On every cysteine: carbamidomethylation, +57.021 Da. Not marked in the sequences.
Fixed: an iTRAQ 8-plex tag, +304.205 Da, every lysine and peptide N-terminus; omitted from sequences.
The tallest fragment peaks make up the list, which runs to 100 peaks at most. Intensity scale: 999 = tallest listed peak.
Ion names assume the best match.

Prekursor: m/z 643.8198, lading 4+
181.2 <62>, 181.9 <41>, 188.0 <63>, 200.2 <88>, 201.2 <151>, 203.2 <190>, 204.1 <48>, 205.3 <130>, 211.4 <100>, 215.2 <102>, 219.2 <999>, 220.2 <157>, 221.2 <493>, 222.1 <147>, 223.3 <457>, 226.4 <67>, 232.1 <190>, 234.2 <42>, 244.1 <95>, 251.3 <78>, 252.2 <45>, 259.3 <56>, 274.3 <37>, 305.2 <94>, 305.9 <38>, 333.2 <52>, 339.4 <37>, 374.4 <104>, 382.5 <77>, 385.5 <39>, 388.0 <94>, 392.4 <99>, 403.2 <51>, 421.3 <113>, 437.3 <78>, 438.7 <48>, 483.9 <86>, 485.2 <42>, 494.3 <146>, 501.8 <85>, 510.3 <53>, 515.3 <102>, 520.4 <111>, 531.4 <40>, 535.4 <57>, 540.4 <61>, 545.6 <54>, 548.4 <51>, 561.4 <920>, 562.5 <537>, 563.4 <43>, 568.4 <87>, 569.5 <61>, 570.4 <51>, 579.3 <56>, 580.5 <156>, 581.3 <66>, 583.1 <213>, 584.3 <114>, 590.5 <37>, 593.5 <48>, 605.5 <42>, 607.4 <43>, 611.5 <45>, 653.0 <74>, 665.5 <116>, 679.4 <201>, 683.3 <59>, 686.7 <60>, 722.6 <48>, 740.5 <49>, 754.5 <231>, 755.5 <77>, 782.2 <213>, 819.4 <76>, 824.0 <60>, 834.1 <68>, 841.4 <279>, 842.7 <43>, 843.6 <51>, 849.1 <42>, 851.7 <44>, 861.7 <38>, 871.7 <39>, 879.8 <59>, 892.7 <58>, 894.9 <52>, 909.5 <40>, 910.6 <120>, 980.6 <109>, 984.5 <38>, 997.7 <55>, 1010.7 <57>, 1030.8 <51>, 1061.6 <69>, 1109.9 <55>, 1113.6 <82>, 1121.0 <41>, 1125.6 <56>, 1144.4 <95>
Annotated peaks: y3^2 at 211.4; y2 at 274.3; b1 at 392.4; y3 at 421.3; y4 at 568.4; b3 at 580.5; b3 M+1 at 581.3; y5-H2O at 607.4; b4 at 679.4; y6 at 754.5; y6 M+1 at 755.5; y11^2 at 782.2; y7 at 841.4; b6 at 909.5; b8 at 1125.6
Best match: STSVDDTDKSSSEGFM[Oxidation]VR (99%)
Modified residues: oxidation on M16
Mass error: -3.2 ppm
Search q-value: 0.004
Precursor neutral mass: 2571.250 Da
Residues the ladder does not order: T2-S3, K9-S11, E13-G14, V17-R18

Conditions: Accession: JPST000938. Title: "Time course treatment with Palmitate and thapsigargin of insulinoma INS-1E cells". Biological source: Rattus rattus. Conditions of this sample: material: INS-1E insulinoma cells; strain: INS-1E. For digestion, trypsin was used. Instrument = LTQ Orbitrap Velos; fragmentation = CID. Fragments were measured at unit resolution, so match them within 0.5 m/z.